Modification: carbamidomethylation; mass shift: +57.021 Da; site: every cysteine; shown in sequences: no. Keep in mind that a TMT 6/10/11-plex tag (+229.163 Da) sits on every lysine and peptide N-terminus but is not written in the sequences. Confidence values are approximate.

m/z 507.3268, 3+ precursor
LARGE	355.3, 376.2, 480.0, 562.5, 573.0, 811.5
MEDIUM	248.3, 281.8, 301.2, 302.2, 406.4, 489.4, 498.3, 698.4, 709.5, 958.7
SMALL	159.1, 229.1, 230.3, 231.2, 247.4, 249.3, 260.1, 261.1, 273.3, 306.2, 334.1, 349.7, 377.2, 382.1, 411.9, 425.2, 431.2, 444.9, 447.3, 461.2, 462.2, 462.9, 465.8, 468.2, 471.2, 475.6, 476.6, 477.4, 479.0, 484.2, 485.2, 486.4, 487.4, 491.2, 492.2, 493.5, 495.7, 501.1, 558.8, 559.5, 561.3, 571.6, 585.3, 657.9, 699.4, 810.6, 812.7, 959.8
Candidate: ELILLFWK (99%)
PTMs: only the fixed ones | Elemental formula: C71[13C]8H124N12[15N]2O15 | Calculated mass: 1518.9580 Da | Precursor mass error: +0.4 ppm | Cleavages seen: 5 of 7 | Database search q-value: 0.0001 | Measured neutral mass: 1518.959 Da | Order not fixed by the main ion series: E1-I3
Fragment annotation:
159.1,W immonium
281.8,y2²⁺
349.7,b4²⁺
355.3,y3²⁺
376.2,y1
377.2,y1 13C
406.4,b5²⁺
411.9,y4²⁺
468.2,y5²⁺
480.0,b6²⁺
562.5,y2
573.0,b7²⁺
585.3,b3
698.4,b4
699.4,b4 13C
709.5,y3
811.5,b5
812.7,b5 13C
958.7,b6
959.8,b6 13C

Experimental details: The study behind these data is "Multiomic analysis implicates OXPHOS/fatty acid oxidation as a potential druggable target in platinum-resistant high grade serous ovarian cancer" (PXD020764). Sample: Homo sapiens. Sample conditions: material: cells; health: high grade serous ovarian cancer; extract: acetyl-lysine peptide enrichment (acetylome); multiplexed conditions: cell line pairs (platinum-sensitive and resistant), carboplatin 8 h, 24 h or vehicle, plus bridge channel. Protease for the digest: trypsin. Instrument and fragmentation method: Orbitrap Fusion, CID. The fragment scans are low resolution (about ±0.5 m/z).